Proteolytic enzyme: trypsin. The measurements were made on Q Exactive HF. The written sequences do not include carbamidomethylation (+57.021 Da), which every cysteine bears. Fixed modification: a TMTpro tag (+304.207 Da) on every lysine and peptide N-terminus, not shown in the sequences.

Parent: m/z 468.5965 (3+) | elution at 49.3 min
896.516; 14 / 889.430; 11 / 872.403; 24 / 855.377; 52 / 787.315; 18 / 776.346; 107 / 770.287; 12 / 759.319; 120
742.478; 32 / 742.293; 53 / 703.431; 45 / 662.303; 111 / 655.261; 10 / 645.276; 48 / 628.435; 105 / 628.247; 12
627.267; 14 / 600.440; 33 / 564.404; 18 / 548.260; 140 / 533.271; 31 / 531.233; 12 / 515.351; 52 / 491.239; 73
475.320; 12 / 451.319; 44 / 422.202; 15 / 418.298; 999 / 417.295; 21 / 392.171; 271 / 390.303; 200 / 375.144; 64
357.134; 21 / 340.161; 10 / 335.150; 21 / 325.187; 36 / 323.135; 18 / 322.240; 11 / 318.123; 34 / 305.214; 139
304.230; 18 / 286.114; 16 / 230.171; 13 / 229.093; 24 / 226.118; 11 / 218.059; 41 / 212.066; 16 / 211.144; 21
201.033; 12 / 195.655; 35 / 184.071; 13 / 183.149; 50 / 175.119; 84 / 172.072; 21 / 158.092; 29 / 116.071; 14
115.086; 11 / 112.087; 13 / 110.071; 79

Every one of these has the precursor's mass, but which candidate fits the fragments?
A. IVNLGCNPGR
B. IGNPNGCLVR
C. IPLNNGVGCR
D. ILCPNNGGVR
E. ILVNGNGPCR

The answer is C. Tally of matched b and y ions: 2 for A, 3 for B, 12 for C, 2 for D and 3 for E.

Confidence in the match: near certain
Annotated peaks: 175.119 is y1+, 335.150 is y2+, 392.171 is y3+, 491.239 is y4+, 548.260 is y5+, 662.303 is y6+, 776.346 is y7+, 889.430 is y8+, 418.298 is b1+, 515.351 is b2+, 628.435 is b3+, 742.478 is b4+, 158.092 is y1-NH3+, 318.123 is y2-NH3+, 375.144 is y3-NH3+, 531.233 is y5-NH3+, 645.276 is y6-NH3+, 759.319 is y7-NH3+, 872.403 is y8-NH3+, 896.516 is b6-NH3+, 390.303 is a1+, 600.440 is a3+, 172.072 is internal NG, 183.149 is internal PL-CO, 211.144 is internal PL, 218.059 is internal GC, 229.093 is internal NN, 286.114 is internal NNG, 325.187 is internal PLN, 112.087 is immonium R-NH3, 305.214 is whole tag